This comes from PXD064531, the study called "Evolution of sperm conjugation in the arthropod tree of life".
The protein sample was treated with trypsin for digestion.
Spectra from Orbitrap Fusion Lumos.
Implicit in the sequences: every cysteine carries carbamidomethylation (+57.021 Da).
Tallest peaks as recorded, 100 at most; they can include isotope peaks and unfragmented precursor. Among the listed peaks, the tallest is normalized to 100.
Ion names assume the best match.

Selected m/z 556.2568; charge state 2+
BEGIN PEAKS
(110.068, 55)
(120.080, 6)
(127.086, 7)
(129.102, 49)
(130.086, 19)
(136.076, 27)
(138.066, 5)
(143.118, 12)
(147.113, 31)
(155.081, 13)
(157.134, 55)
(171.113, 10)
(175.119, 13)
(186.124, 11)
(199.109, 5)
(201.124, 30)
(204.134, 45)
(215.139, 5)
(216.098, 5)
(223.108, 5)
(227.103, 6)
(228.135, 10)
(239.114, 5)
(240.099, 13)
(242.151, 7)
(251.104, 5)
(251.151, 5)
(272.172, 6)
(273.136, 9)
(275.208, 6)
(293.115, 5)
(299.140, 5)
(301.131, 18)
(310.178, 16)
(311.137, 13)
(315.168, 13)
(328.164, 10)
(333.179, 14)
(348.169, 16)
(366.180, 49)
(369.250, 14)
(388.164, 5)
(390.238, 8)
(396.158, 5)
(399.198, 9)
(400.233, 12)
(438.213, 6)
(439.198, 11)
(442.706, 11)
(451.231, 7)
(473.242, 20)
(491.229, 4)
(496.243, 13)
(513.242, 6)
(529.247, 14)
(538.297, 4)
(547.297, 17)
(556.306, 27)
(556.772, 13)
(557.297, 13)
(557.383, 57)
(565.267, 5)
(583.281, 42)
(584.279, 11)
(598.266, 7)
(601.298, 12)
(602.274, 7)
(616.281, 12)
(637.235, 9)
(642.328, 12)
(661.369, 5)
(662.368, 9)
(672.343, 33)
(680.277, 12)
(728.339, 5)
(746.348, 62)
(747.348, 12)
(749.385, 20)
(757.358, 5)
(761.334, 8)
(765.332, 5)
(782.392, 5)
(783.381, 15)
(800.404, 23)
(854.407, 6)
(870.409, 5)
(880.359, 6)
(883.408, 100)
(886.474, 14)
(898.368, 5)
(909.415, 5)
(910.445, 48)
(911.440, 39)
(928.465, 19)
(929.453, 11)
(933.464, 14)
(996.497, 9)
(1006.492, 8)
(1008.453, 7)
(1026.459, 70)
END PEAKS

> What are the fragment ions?
147.113 → y1
204.134 → y2
333.179 → y3
496.243 → y4
583.281 → y5
746.348 → y6
883.408 → y7
996.497 → y8
366.180 → b3
529.247 → b4
616.281 → b5
129.102 → y1-H2O
130.086 → y1-NH3
186.124 → y2-H2O
315.168 → y3-H2O
565.267 → y5-H2O
728.339 → y6-H2O
348.169 → b3-H2O
598.266 → b5-H2O
761.334 → b6-H2O
201.124 → a2
388.164 → HYS internal
110.068 → Imm-H
136.076 → Imm-Y
584.279 → y5 isotope
747.348 → y6 isotope

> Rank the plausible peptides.
DLHYSYEGK
Estimated confidence: 0.99
Runners-up: none in contention
Probably mixed in: AIQQAQYYK, charge 2, m/z 556.79; its peaks: y2 310.178, y3 473.242, y5 672.343, y6 800.404, y7 928.465